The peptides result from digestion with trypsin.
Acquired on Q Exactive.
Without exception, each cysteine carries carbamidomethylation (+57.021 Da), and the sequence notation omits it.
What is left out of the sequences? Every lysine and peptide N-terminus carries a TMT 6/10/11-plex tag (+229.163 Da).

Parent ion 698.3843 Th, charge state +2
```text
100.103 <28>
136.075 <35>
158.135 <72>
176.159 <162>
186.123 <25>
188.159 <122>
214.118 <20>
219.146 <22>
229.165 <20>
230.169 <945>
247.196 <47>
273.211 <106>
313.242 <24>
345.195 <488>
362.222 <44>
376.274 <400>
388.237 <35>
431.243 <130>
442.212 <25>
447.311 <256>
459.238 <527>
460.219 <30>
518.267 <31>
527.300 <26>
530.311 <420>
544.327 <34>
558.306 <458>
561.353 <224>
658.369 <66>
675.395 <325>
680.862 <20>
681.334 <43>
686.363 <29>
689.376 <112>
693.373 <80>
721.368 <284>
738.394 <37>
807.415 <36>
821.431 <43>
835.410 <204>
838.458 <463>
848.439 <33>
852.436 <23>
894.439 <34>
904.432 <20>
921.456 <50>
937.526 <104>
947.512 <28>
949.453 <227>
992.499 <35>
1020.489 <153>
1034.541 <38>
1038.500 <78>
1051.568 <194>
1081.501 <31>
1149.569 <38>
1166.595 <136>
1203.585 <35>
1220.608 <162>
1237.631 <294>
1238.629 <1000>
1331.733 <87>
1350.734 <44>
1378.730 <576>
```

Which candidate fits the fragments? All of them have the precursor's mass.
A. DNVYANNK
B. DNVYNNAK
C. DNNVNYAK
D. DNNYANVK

It's B: DNVYNNAK. b and y ions with a match: 10 for A, 14 for B, 8 for C and 6 for D.

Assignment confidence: near certain, 99%
Annotation:
230.169 tag ion
459.238 b2
345.195 b1
838.458 y5
558.306 b3
530.311 a3
376.274 y1
675.395 y4
721.368 b4
447.311 y2
949.453 b6
561.353 y3
835.410 b5
1051.568 y7
1020.489 b7
431.243 a2
689.376 p-H2O++
937.526 y6
693.373 a4
658.369 y4-NH3
921.456 a6
821.431 y5-NH3
1034.541 y7-NH3
807.415 a5
992.499 a7
136.075 Y immonium
544.327 y3-NH3
442.212 b2-NH3
186.123 int. NV-CO
214.118 int. NV